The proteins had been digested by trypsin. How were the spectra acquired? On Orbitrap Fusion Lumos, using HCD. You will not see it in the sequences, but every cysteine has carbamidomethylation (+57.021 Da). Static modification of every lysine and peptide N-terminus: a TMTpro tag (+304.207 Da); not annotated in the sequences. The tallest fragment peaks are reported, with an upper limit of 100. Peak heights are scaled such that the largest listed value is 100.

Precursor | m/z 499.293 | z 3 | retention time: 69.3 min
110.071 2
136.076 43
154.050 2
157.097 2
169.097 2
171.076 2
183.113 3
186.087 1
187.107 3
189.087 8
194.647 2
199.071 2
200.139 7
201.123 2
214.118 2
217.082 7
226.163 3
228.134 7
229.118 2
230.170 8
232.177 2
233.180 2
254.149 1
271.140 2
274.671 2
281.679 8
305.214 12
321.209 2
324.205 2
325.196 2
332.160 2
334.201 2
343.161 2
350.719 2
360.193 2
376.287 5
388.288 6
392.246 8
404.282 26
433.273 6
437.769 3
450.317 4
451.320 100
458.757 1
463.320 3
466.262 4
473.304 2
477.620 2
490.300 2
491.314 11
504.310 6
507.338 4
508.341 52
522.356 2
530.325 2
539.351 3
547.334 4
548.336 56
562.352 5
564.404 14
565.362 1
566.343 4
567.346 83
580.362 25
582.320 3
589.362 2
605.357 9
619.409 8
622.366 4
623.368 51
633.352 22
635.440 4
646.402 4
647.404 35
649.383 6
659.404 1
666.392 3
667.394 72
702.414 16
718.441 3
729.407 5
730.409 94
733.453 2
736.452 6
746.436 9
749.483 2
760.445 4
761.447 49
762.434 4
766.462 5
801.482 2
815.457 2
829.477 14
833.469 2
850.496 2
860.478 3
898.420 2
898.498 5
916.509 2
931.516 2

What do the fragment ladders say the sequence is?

For the precursor at m/z 499.293 in charge state 3+, the neutral mass is 1494.857 Da.

y series, C-terminal end first, starting from the mass of water plus a proton (19.018):
y1 451.320: +432.302 = K(+304.21)
y2 580.362: +129.042 = E
y3 667.394: +87.032 = S
y4 766.462: +99.068 = V
Gap between the last y ion and the whole peptide (MH+): 729.40 = residues left unassigned

From a start of one proton (1.007), the b ions read from the N-terminal end:
b1 404.282: +403.275 = V with the terminal +304.21
b2 567.346: +163.064 = Y
b3 730.409: +163.063 = Y
b4 829.477: +99.068 = V
b5 916.509: +87.032 = S
From the final b ion to the whole peptide (MH+ minus water): 561.34 = a gap (could be E + K(+304.21), in either order)

The peptide comes out as VYYVSEK, calculated mass 1494.858 Da.

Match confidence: almost certain, 99%
Fragment annotation: 136.076 Imm-Y | 169.097 int VS-H2O | 187.107 int VS | 189.087 int SE-CO | 199.071 int SE-H2O | 217.082 int SE | 226.163 y1++ | 281.679 y2-H2O++ | 305.214 cleaved tag | 325.196 y3-H2O++ | 334.201 y3++ | 376.287 a1 | 404.282 b1 | 451.320 y1 | 539.351 a2 | 562.352 y2-H2O | 567.346 b2 | 580.362 y2 | 649.383 y3-H2O | 667.394 y3 | 702.414 a3 | 730.409 b3 | 766.462 y4 | 801.482 a4 | 829.477 b4 | 898.498 b5-H2O | 916.509 b5